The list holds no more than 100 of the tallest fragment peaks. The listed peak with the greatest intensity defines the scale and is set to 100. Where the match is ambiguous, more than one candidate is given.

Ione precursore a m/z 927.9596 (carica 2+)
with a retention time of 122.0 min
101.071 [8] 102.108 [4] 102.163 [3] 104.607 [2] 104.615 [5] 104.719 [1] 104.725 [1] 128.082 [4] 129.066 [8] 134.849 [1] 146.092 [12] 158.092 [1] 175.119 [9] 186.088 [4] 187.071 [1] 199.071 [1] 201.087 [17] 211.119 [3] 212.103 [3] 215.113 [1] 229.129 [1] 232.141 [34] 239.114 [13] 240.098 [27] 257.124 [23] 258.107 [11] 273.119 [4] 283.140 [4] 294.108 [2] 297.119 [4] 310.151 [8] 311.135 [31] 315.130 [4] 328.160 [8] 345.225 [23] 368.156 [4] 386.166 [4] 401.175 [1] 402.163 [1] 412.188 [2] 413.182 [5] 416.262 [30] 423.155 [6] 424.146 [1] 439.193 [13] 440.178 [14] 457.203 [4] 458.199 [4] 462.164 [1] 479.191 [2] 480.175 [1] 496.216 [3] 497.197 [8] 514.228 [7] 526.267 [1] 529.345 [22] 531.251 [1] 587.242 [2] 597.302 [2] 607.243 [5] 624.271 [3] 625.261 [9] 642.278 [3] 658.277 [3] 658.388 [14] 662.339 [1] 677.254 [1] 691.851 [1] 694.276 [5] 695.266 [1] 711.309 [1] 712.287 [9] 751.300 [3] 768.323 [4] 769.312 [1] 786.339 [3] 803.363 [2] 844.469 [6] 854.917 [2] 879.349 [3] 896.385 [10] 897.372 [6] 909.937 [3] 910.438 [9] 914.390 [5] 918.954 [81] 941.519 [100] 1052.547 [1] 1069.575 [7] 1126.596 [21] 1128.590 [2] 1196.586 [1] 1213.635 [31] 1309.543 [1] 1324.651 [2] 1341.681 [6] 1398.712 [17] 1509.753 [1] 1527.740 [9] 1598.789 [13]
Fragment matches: y1 +R 175.12, y2 +G 232.14, y3 +L 345.23, y4 +A 416.26, y5 +L 529.35, y6 +E 658.39, y7 +W 844.47, y8 +P 941.52, y9 +Q 1069.58, y10 +G 1126.60, y11 +S 1213.64, y12 +Q 1341.68, y13 +G 1398.71, y14 +E 1527.74, y15 +A 1598.79, b2 +QQ 257.12, b3 +A 328.16, b4 +E 457.20, b5 +G 514.23, b6 +Q 642.28, b8 +SG 786.34, b9 +Q 914.39, y1-17 158.09, y2-17 215.11, y9-17 1052.55, y11-17 1196.59, y12-17 1324.65, y12-18^2+ 662.34, y14-18 1509.75, y16-18^2+ 854.92, b2-18 239.11, b2-17 240.10, b3-18 310.15, b3-17 311.14, b4-18 439.19, b4-17 440.18, b5-18 496.22, b5-17 497.20, b6-18 624.27, b6-17 625.26, b7-18 711.31, b7-17 712.29, b8-18 768.32, b8-17 769.31, b9-18 896.39, b9-17 897.37, b12-17 1309.54, a1 101.07, a2 229.13, precursor-18^2+ 918.95, int GQ 186.09, int EG 187.07, int AE 201.09, int AEG 258.11, int GQS 273.12, int GQP 283.14, int EGQ-18 297.12, int EGQ 315.13, int QAEG 386.17, int QSGQ 401.18, int EGQS 402.16, int PWE 413.18, int PWEL 526.27, int PWELA 597.30
Best candidate: QQAEGQSGQPWELALGR, probability 99%
Modifications: none
Precursor mass error: +1.4 ppm
Intensity explained: 86%
Backbone bonds with an ion: 15 of 16
Precursor neutral mass: 1853.905 Da
Residues whose order the peaks leave open: none

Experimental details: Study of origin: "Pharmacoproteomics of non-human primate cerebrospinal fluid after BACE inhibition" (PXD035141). Sample from Macaca mulatta. Digest: trypsin. For these measurements the instrument was Q Exactive and fragmentation was done by HCD.